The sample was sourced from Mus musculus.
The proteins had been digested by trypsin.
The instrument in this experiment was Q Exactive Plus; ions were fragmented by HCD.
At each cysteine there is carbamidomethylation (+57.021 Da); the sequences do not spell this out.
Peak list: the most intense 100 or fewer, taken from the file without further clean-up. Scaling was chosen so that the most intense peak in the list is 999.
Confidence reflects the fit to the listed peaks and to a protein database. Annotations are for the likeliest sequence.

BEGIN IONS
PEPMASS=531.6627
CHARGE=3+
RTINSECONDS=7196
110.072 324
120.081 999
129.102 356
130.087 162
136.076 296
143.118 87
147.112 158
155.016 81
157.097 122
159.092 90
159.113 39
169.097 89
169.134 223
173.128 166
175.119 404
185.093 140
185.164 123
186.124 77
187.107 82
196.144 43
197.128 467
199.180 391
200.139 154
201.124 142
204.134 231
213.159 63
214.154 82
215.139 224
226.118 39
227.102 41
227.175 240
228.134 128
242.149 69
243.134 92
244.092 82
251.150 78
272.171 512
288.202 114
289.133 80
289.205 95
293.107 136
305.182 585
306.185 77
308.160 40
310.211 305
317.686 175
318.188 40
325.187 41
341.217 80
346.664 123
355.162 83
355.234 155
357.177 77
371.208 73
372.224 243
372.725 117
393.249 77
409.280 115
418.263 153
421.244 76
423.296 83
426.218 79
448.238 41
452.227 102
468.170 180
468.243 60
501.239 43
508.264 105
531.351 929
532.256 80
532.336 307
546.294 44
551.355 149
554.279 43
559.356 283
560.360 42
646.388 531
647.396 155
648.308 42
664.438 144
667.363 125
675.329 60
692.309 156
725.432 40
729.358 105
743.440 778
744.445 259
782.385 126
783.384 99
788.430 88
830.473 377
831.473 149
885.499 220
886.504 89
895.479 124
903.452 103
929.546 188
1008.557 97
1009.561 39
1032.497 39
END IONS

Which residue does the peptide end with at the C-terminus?
Arginine (R).

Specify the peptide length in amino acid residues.
15 residues in total.

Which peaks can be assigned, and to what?
175.119 y1 +R | 288.202 y2 +L | 559.356 y5 +GTI | 646.388 y6 +S | 743.440 y7 +P | 372.224 y7(2+) | 830.473 y8 +S | 929.546 y9 +V | 227.175 b2 +LL | 355.234 b3 +Q | 551.355 b5 +PV | 664.438 b6 +I | 725.432 y7-18 | 199.180 a2 | 310.211 internal PVI | 325.187 internal QPV | 409.280 internal PVIV | 372.725 y7(2+) M+1 | 560.360 y5 M+1 | 647.396 y6 M+1 | 744.445 y7 M+1 | 831.473 y8 M+1

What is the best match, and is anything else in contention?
{"LLQPVIVSPSGTILR": "near certain, 99%"}

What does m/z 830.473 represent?
It is y8 at m/z 830.473: the last 8 residues (SPSGTILR), charge 1+.